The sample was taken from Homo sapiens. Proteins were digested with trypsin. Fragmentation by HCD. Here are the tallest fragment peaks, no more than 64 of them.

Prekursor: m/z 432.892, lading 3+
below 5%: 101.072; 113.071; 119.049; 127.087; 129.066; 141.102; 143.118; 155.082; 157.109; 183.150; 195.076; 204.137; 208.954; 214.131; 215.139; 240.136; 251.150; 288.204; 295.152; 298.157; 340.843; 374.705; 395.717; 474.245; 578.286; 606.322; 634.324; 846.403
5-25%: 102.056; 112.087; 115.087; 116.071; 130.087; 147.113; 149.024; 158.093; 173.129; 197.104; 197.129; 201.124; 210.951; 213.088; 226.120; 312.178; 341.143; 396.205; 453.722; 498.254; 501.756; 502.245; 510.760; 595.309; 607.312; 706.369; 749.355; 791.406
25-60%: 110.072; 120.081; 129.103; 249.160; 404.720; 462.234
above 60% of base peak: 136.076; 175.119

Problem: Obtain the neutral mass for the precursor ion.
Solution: 1295.654 Da, which is the difference m/z − 1.00728 multiplied by 3.

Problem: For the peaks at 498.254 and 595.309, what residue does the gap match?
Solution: The residue mass of proline (P) is 97.053, which matches the gap of 97.055.

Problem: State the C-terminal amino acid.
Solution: R, arginine.

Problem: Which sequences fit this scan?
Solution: YIPN(+0.98)GRPWHR
Chance of being right: 0.99

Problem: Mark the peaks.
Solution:
* 110.07 = immonium H
* 112.09 = immonium R-NH3
* 136.08 = immonium Y
* 157.11 = y1-H2O
* 158.09 = y1-NH3
* 175.12 = y1
* 213.09 = internal PN(+0.98)
* 214.13 = internal GR
* 249.16 = a2
* 295.15 = y2-NH3
* 298.16 = y4(2+)
* 312.18 = y2
* 340.84 = y8(3+)
* 396.21 = y6-NH3(2+)
* 404.72 = y6(2+)
* 453.72 = y7-NH3(2+)
* 462.23 = y7(2+)
* 498.25 = y3
* 502.25 = y8-NH3(2+)
* 510.76 = y8(2+)
* 578.29 = y4-NH3
* 595.31 = y4
* 791.41 = y6-NH3